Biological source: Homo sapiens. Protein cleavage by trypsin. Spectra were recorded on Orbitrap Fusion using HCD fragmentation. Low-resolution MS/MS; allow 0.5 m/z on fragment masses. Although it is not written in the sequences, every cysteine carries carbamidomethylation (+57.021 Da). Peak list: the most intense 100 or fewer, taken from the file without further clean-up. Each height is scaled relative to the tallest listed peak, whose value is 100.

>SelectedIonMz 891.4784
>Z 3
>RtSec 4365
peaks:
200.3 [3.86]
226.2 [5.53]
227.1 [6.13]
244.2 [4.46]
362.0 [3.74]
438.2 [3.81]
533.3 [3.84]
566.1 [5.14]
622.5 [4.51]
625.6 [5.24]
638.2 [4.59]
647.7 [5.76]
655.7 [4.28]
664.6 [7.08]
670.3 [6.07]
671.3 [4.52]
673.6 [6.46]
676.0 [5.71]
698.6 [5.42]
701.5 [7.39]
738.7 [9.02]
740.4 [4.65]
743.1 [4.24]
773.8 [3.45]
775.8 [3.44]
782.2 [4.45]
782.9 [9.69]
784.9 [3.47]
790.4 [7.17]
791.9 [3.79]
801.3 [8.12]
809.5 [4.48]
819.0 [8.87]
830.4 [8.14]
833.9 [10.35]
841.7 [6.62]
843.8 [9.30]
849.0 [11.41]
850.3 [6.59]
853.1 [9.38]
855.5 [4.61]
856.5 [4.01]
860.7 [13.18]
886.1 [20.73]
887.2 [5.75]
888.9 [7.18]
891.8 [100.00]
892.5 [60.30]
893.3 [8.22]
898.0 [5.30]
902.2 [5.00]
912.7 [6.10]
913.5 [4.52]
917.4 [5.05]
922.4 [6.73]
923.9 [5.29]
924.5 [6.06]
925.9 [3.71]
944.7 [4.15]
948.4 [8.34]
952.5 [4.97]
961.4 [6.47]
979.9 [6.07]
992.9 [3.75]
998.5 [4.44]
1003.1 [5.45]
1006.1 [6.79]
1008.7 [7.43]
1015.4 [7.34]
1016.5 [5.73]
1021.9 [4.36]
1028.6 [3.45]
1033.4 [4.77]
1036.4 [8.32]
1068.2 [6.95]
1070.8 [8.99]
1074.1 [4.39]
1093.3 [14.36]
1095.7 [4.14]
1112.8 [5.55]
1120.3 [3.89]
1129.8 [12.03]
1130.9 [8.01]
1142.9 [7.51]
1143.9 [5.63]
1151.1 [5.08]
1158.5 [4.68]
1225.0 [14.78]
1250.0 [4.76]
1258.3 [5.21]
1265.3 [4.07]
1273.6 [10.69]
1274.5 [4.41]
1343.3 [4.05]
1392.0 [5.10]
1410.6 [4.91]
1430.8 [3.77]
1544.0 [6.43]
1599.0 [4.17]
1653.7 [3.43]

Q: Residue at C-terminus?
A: Arginine, written R.

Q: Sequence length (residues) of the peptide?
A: 24 residues long.

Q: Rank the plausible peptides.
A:
#1 KPYVLNDLEAEASLPEKKGNTLSR: very high, 98%

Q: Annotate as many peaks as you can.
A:
y20 2+ 1093.3
y10 1129.8
y23 3+ 849.0
y19 2+ 1036.4
b7 830.4
y15 2+ 801.3
y10 iso1 1130.9
y21 2+ 1142.9
y17 2+ 922.4
y18 2+ 979.9
b2 226.2
b23 2+ 1250.0
y2-H2O 244.2
b13 1430.8

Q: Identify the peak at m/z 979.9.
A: The peak at m/z 979.9 comes from y18 2+, that is, the last 18 residues (DLEAEASLPEKKGNTLSR), charge 2+.